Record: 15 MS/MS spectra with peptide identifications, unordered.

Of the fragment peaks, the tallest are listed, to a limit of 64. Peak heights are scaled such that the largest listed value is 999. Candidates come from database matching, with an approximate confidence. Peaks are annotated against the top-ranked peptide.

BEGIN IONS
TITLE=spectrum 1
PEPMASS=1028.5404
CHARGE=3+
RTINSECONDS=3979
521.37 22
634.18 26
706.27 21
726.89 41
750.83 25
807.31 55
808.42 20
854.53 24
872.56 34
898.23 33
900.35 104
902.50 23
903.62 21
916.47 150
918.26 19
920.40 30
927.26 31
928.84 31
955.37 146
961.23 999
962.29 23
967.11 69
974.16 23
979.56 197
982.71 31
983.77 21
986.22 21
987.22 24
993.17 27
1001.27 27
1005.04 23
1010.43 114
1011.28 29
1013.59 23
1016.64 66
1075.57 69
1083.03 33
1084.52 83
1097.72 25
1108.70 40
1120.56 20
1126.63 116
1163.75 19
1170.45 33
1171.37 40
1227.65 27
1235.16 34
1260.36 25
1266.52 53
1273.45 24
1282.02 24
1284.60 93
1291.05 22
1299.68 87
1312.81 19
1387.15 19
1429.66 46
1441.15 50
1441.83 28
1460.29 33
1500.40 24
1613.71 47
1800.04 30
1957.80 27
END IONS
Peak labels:
m/z 521.37: y5+
m/z 706.27: y7+
m/z 916.47: y9+
m/z 1126.63: y11+
m/z 1227.65: y12+
m/z 1284.60: y13+
m/z 872.56: b8+
m/z 1170.45: b11+
m/z 1429.66: b14+
m/z 750.83: b15++
m/z 1613.71: b16+
m/z 807.31: b16++
m/z 1800.04: b17+
m/z 900.35: b17++
m/z 928.84: b18++
m/z 1957.80: b19+
m/z 979.56: b19++
m/z 1084.52: b21++
m/z 1282.02: b25++
m/z 1266.52: y13-H2O+
m/z 1299.68: y25-H2O++
m/z 1075.57: b21-H2O++
m/z 1460.29: b29-H2O++
Sequence: ALPSVEQFNALTSAALWGTPLPLNADGTTK
Certainty: probable
Chemical formula: C139H219N35O44
Mass error: +0.6 ppm
Order not fixed by the main ion series: A1-F8, N9-L11, T12-A14, P20-L21, P22-L23, N24-A25, D26-K30

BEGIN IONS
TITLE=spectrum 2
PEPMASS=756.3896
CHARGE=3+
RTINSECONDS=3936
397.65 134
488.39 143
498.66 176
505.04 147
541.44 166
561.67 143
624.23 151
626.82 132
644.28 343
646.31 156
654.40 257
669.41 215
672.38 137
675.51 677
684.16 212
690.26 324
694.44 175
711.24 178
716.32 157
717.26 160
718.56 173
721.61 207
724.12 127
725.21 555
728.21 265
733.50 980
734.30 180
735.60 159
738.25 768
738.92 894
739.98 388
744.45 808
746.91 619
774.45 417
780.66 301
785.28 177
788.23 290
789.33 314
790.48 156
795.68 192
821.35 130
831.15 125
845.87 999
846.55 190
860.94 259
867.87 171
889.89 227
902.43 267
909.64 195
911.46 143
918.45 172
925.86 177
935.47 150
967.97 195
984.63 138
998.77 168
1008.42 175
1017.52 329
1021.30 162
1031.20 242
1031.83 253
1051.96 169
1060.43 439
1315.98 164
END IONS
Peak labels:
m/z 774.45: y7+
m/z 789.33: y14++
m/z 845.87: y15++
m/z 690.26: b7+
m/z 918.45: b9+
m/z 488.39: b10++
m/z 911.46: b17++
m/z 967.97: b18++
m/z 1017.52: b19++
m/z 672.38: b7-H2O+
m/z 675.51: y6+ or y12++
m/z 902.43: y16++ or b17-H2O++
Sequence: TSSTSIILDGFNWAVNDIVSK
Certainty: probable
Chemical formula: C101H159N25O34
Mass error: -0.5 ppm
Order not fixed by the main ion series: T1-I6, L8-D9, F11-A14, V15-D17, S20-K21

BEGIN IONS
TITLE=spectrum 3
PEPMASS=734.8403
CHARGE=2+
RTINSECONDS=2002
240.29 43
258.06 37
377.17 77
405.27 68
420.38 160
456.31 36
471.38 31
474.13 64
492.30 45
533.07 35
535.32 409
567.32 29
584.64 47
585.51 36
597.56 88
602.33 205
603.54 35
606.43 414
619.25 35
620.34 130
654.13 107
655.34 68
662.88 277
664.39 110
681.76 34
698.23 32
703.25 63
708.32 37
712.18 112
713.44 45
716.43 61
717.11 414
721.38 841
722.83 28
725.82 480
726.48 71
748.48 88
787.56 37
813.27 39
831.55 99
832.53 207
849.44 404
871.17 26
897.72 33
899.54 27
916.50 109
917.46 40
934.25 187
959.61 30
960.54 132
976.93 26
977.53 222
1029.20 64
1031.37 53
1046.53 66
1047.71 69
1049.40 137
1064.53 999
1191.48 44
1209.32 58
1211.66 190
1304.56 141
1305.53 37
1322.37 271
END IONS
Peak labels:
m/z 420.38: y3+
m/z 535.32: y4+
m/z 664.39: y5+
m/z 721.38: y6+
m/z 849.44: y7+
m/z 977.53: y8+
m/z 1064.53: y9+
m/z 1211.66: y10+
m/z 606.43: y10++
m/z 662.88: y11++
m/z 258.06: b3+
m/z 405.27: b4+
m/z 492.30: b5+
m/z 620.34: b6+
m/z 748.48: b7+
m/z 1049.40: b10+
m/z 959.61: y8-H2O+
m/z 960.54: y8-NH3+
m/z 1046.53: y9-H2O+
m/z 597.56: y10-H2O++
m/z 240.29: b3-H2O+
m/z 602.33: b6-H2O+
m/z 787.56: b8-H2O+
m/z 916.50: b9-H2O+
m/z 1191.48: b11-H2O+
m/z 1304.56: b12-H2O+
m/z 725.82: parent-H2O++
Sequence: GSLFSQQGEDC[Carbamidomethyl]LK
Certainty: secure
Chemical formula: C61H97N17O23S
Mass error: -0.2 ppm
Order not fixed by the main ion series: G1-S2, C11-K13

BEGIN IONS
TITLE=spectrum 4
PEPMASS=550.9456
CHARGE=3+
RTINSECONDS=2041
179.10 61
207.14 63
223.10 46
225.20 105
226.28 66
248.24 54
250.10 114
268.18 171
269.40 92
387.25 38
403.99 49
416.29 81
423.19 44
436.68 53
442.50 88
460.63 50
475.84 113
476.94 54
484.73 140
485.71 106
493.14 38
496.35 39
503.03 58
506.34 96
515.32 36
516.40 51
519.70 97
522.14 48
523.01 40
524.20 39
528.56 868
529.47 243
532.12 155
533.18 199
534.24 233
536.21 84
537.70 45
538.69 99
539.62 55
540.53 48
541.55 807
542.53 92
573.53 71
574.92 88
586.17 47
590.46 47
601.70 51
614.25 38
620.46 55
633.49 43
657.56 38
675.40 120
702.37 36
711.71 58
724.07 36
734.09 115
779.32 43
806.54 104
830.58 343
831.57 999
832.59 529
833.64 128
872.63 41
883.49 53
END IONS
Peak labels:
m/z 496.35: y4+
m/z 806.54: y8+
m/z 516.40: y10++
m/z 573.53: y11++
m/z 675.40: y13++
m/z 506.34: b5+
Sequence: STIFGNPQPAAASYAR
Certainty: probable
Chemical formula: C73H111N21O23
Mass error: -0.7 ppm
Order not fixed by the main ion series: S1-I3, F4-G5, P7-Q8, P9-A12, S13-R16

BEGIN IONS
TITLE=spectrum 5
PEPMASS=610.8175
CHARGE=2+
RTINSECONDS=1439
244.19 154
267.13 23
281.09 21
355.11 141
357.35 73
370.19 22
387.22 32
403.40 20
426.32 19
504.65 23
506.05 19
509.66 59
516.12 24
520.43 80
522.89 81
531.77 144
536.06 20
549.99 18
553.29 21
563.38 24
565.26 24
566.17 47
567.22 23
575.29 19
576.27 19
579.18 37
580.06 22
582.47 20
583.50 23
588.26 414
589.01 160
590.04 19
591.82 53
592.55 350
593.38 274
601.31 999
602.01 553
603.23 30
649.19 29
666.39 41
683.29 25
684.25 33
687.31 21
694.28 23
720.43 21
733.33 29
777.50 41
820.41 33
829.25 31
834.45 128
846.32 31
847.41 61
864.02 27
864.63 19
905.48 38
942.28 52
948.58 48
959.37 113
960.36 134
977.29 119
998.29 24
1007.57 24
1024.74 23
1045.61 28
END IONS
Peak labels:
m/z 244.19: y2+
m/z 357.35: y3+
m/z 520.43: y4+
m/z 720.43: y6+
m/z 777.50: y7+
m/z 834.45: y8+
m/z 948.58: y9+
m/z 531.77: y10++
m/z 387.22: b4+
m/z 977.29: b10+
m/z 1045.61: y10-NH3+
m/z 522.89: y10-H2O++
m/z 370.19: b4-NH3+
m/z 683.29: b8-H2O+
m/z 684.25: b8-NH3+
m/z 846.32: b9-H2O+
m/z 847.41: b9-NH3+
m/z 959.37: b10-H2O+
m/z 960.36: b10-NH3+
m/z 602.01: parent-H2O++
Sequence: SANNGGTVYLPK
Certainty: secure
Chemical formula: C53H85N15O18
Mass error: +0.6 ppm
Order not fixed by the main ion series: S1-A2, T7-V8, P11-K12

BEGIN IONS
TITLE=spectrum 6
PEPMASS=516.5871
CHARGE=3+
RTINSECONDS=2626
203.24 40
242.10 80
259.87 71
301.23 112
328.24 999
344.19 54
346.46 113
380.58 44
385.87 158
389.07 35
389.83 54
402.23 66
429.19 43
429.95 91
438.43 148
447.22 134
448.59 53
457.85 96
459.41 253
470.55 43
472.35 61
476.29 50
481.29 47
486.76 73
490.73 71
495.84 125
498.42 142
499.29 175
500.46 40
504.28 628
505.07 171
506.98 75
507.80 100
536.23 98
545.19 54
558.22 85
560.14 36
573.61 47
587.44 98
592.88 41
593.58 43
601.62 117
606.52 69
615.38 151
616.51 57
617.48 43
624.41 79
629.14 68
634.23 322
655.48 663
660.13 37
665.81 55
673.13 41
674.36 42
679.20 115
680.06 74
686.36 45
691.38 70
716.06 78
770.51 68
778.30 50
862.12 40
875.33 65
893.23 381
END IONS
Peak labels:
m/z 459.41: y4+
m/z 558.22: y5+
m/z 655.48: y6+
m/z 770.51: y7+
m/z 385.87: y7++
m/z 457.85: y9++
m/z 624.41: y12++
m/z 301.23: b2+
m/z 634.23: b5+
m/z 691.38: b6+
m/z 778.30: b7+
m/z 893.23: b8+
m/z 447.22: b8++
m/z 495.84: b9++
m/z 601.62: b11++
m/z 615.38: y12-H2O++
m/z 438.43: b8-H2O++
m/z 536.23: b10-H2O++
m/z 402.23: a3+
m/z 328.24: y3-H2O+ or y6++
m/z 346.46: y3+ or b6++
Sequence: NWEGFGSDPVLQAK
Certainty: secure
Chemical formula: C70H102N18O22
Mass error: -1.4 ppm
Order not fixed by the main ion series: N1-W2, E3-F5, Q12-K14

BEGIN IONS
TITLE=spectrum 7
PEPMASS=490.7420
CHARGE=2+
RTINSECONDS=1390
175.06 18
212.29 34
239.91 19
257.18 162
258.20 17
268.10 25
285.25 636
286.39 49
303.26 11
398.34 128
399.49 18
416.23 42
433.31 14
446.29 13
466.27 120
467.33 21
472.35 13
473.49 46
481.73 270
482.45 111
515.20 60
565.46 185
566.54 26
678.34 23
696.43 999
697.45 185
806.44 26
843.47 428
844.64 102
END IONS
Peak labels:
m/z 303.26: y2+
m/z 466.27: y3+
m/z 565.46: y4+
m/z 696.43: y5+
m/z 843.47: y6+
m/z 416.23: b3+
m/z 515.20: b4+
m/z 678.34: b5+
m/z 806.44: b6+
m/z 268.10: b2-NH3+
m/z 398.34: b3-H2O+
m/z 257.18: a2+
m/z 285.25: b2+ or y2-H2O+
m/z 481.73: parent-H2O++
m/z 399.49: b3-H2O+ M+1
m/z 467.33: y3+ M+1
m/z 566.54: y4+ M+1
m/z 697.45: y5+ M+1
m/z 844.64: y6+ M+1
Sequence: HFMVYQR
Certainty: secure
Chemical formula: C45H65N13O10S
Mass error: -0.4 ppm
Order not fixed by the main ion series: none

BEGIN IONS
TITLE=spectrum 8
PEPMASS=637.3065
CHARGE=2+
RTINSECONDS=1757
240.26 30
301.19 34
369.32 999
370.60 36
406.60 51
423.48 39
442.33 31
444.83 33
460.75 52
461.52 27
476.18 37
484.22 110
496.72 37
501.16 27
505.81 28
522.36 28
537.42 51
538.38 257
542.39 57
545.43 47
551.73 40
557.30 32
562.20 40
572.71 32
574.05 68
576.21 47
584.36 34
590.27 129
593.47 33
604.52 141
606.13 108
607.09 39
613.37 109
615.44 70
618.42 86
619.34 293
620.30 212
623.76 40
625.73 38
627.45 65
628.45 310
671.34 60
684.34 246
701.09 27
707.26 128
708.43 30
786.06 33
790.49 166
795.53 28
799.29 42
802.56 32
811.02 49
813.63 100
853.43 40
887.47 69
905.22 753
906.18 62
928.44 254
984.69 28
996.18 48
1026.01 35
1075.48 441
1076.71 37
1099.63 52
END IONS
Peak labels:
m/z 369.32: y3+
m/z 484.22: y4+
m/z 613.37: y5+
m/z 684.34: y6+
m/z 928.44: y8+
m/z 1075.48: y9+
m/z 538.38: y9++
m/z 590.27: b5+
m/z 790.49: b7+
m/z 905.22: b8+
m/z 1099.63: b10+
m/z 887.47: b8-H2O+
m/z 628.45: parent-H2O++
m/z 906.18: b8+ M+1
Sequence: VVFDEAEDPPR
Certainty: secure
Chemical formula: C56H84N14O20
Mass error: -0.1 ppm
Order not fixed by the main ion series: D4-E5

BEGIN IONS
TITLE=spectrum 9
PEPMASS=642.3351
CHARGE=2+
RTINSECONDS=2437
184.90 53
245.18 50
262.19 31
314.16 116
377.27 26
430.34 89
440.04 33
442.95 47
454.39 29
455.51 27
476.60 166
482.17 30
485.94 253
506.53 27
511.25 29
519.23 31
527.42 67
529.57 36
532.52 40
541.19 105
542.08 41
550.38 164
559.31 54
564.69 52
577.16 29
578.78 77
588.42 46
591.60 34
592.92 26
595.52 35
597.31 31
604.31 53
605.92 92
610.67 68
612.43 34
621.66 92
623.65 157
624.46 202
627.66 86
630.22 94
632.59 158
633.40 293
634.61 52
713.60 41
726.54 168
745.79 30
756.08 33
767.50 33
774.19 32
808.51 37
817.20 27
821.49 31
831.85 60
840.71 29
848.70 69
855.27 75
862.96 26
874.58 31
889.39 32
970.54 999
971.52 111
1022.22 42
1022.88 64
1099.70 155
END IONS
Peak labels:
m/z 262.19: y2+
m/z 476.60: y4+
m/z 726.54: y6+
m/z 970.54: y8+
m/z 485.94: y8++
m/z 1099.70: y9+
m/z 550.38: y9++
m/z 314.16: b3+
m/z 808.51: b7+
m/z 245.18: y2-NH3+
m/z 633.40: parent-H2O++
m/z 971.52: y8+ M+1
Sequence: IAEPFSYTLSR
Certainty: secure
Chemical formula: C59H90N14O18
Mass error: -0.1 ppm
Order not fixed by the main ion series: I1-A2, P4-F5, S6-Y7, T8-L9, S10-R11

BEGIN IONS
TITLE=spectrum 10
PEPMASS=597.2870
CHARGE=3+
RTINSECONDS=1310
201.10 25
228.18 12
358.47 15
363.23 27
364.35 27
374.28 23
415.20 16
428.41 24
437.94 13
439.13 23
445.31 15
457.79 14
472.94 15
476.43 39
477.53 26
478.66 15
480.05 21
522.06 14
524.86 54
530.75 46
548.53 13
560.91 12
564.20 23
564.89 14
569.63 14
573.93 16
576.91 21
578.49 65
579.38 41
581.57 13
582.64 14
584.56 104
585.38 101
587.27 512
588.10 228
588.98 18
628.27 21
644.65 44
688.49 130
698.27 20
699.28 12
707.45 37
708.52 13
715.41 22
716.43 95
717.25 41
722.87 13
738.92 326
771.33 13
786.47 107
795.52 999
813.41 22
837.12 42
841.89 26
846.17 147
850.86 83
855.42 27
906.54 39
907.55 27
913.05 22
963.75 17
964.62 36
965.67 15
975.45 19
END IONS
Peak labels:
m/z 855.42: y7+
m/z 428.41: y7++
m/z 587.27: y10++
m/z 688.49: y12++
m/z 738.92: y13++
m/z 795.52: y14++
m/z 846.17: y15++
m/z 201.10: b2+
m/z 786.47: y14-H2O++
Sequence: VTLTSDGC[Carbamidomethyl]TPEC[Carbamidomethyl]PKPK
Certainty: secure
Chemical formula: C74H124N20O27S2
Mass error: +0.3 ppm
Order not fixed by the main ion series: S5-D6, G7-T9, P10-K16

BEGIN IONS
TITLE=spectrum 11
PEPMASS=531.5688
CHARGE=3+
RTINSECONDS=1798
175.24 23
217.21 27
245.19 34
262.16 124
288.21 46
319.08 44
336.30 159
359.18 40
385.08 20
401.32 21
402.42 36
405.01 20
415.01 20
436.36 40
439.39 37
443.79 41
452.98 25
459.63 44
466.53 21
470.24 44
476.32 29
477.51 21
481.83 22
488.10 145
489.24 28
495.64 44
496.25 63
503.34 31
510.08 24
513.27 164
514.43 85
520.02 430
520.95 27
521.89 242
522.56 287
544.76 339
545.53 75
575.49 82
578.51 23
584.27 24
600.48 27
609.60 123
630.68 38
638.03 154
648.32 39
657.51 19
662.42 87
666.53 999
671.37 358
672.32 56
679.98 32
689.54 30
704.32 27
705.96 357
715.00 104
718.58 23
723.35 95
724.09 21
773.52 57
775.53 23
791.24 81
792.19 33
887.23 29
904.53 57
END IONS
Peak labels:
m/z 175.24: y1+
m/z 671.37: y5+
m/z 336.30: y5++
m/z 436.36: y7++
m/z 544.76: y9++
m/z 609.60: y10++
m/z 638.03: y11++
m/z 666.53: y12++
m/z 723.35: y13++
m/z 262.16: b2+
m/z 319.08: b3+
m/z 359.18: b4-NH3+
m/z 488.10: b5-NH3+
m/z 791.24: b8-H2O+
m/z 489.24: b5-NH3+ M+1
m/z 672.32: y5+ M+1
m/z 792.19: b8-H2O+ M+1
Sequence: FNGGEGC[Carbamidomethyl]SIPDHFR
Certainty: secure
Chemical formula: C68H97N21O22S
Mass error: +0.5 ppm
Order not fixed by the main ion series: G6-C7, S8-I9, P10-F13

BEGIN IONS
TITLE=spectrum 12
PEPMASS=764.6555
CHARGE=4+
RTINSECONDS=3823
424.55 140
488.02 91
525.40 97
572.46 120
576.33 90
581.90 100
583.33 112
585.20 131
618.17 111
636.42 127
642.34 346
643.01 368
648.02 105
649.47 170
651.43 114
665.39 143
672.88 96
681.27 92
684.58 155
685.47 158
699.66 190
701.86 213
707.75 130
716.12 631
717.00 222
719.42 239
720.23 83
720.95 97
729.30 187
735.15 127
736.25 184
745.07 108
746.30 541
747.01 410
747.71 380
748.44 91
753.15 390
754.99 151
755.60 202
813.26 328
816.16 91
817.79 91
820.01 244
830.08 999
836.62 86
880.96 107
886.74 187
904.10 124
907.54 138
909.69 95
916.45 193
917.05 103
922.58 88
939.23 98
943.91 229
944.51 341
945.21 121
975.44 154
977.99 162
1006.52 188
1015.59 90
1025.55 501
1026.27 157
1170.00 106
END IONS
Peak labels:
m/z 642.34: y12++
m/z 716.12: y13++
m/z 830.08: y15++
m/z 943.91: y17++
m/z 1025.55: y18++
m/z 525.40: b5+
m/z 836.62: b8+
m/z 907.54: b9+
m/z 1006.52: b10+
m/z 643.01: b12++
m/z 699.66: b13++
m/z 813.26: b15++
m/z 719.42: b7-H2O+
m/z 720.23: b7-H2O+ M+1
Sequence: KPVVTPDVAVYDIDLFDNTAETIAALHK
Certainty: probable
Chemical formula: C139H219N33O44
Mass error: +0.5 ppm
Order not fixed by the main ion series: K1-T5, P6-V8, D14-L15, D17-K28

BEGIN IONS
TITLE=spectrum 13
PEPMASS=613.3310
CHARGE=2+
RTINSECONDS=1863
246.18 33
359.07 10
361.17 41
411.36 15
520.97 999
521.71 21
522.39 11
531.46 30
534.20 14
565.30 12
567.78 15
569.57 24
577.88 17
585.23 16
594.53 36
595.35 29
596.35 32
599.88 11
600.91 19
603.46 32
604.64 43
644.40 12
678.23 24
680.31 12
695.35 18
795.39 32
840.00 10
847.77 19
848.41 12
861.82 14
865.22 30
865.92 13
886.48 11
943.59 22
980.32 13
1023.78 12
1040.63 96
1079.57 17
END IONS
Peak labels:
m/z 246.18: y2+
m/z 361.17: y3+
m/z 531.46: y5+
m/z 943.59: y10+
m/z 1040.63: y11+
m/z 520.97: y11++
m/z 695.35: b8+
m/z 1079.57: b12+
m/z 678.23: b8-NH3+
Sequence: ANPGGNALGIDVK
Certainty: secure
Chemical formula: C52H88N16O18
Mass error: +1.0 ppm
Order not fixed by the main ion series: A1-N2, G4-L8, G9-I10

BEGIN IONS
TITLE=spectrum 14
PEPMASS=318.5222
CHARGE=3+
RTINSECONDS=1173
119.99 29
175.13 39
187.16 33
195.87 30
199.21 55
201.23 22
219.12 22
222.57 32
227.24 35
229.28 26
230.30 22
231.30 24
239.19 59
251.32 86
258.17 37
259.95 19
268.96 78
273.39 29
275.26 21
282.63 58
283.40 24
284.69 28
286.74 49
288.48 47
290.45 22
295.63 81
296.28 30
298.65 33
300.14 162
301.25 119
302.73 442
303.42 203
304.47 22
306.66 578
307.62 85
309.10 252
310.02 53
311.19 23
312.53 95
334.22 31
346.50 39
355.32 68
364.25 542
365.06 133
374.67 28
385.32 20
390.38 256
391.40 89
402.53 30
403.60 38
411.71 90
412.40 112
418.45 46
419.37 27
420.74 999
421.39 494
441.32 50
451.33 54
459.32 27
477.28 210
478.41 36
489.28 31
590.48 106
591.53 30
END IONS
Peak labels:
m/z 175.13: y1+
m/z 303.42: y2+
m/z 590.48: y5+
m/z 295.63: y5++
m/z 420.74: y7++
m/z 227.24: b2+
m/z 364.25: b3+ or y6++
m/z 390.38: y3+ or b7++
m/z 477.28: y4+ or b4+
m/z 312.53: parent-H2O+++
m/z 591.53: y5+ M+1
Sequence: LLHISSQR
Certainty: secure
Chemical formula: C41H72N14O12
Mass error: -0.7 ppm
Order not fixed by the main ion series: I4-S6

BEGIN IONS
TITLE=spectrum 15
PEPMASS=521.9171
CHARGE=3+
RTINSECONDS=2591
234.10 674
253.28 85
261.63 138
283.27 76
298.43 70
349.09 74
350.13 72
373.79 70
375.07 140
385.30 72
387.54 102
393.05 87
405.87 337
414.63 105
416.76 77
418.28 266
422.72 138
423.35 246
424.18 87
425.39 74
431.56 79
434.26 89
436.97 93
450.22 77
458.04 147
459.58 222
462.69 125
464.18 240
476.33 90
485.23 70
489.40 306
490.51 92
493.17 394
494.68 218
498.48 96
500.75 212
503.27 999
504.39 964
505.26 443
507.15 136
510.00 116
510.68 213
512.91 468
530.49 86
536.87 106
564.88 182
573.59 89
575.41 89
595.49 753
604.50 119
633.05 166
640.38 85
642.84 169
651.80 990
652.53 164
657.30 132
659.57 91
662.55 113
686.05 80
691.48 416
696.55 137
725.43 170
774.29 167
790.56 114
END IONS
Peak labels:
m/z 418.28: y3+
m/z 604.50: y5+
m/z 691.48: y6+
m/z 790.56: y7+
m/z 464.18: y8++
m/z 595.49: y10++
m/z 651.80: y11++
m/z 725.43: y12++
m/z 375.07: b3+
m/z 774.29: b6+
m/z 530.49: b9++
m/z 234.10: a2+
Sequence: NM[Oxidation]IFDHVSVSWGR
Certainty: secure
Chemical formula: C69H102N20O20S
Mass error: -0.3 ppm
Order not fixed by the main ion series: F4-D5, W11-R13

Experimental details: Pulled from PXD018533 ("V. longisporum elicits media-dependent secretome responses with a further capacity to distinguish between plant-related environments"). Source organism: Verticillium longisporum. Supernatant proteins precipitated with TCA/acetone, separated by 12% SDS-PAGE, lanes cut into ten slices, in-gel trypsin digestion; C18 PepMap nano-LC with LTQ Velos Pro MS/MS; Proteome Discoverer Sequest/Mascot search, spectral counting. Recorded for this sample: strain: Vl43; material: culture supernatant (exoproteome); medium: simulated xylem medium; time: 4 days in test medium after 4 days pre-culture. Cleavage enzyme: trypsin. The peptide ions were fragmented by CID; the mass spectrometer was LTQ Orbitrap Velos. Expect fragment mass errors of up to 0.5 m/z.